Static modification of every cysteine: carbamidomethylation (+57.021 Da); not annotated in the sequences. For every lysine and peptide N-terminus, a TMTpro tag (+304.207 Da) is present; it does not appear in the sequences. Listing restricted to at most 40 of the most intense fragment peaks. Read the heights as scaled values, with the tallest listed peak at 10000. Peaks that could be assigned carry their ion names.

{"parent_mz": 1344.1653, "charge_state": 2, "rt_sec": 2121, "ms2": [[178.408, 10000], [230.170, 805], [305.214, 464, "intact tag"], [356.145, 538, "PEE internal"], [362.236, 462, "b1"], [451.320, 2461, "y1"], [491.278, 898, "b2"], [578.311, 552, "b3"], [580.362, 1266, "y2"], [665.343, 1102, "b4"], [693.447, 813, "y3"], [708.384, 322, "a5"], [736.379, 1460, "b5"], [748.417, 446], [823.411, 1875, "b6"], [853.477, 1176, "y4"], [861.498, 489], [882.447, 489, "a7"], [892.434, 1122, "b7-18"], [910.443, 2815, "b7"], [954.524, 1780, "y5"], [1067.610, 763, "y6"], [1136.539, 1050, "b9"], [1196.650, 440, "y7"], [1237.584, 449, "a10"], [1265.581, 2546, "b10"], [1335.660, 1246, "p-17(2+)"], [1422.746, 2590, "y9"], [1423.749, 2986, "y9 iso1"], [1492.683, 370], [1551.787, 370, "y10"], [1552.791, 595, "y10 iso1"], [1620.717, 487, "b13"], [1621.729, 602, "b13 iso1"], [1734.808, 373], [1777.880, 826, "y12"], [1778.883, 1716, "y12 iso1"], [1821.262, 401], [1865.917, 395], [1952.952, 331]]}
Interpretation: GESSASSPEEPEEITCLEK
Reliability: secure
Alternative assignments: nothing close
Mods: only the fixed ones
Calculated mass: 2686.3141 Da
Precursor mass error: +0.7 ppm
From protein: A-kinase anchor protein 12 (AKAP12, Q02952)
Observed mass: 2686.316 Da
Stretches of unproven order: P8-E9, P11-E12

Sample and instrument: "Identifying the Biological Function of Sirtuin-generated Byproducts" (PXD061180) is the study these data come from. The sample comes from Homo sapiens. Experimental condition: strain: HCT116; material: cell lysate; extract: soluble fraction after 48-58 °C heat gradient; multiplexed treatments: water control, O-acetyl-ADP-ribose, ADP-ribose, nicotinamide, NAD, AMP (1 mM each). The proteins had been digested by trypsin. MS instrument: Orbitrap Fusion Lumos | fragmentation: HCD.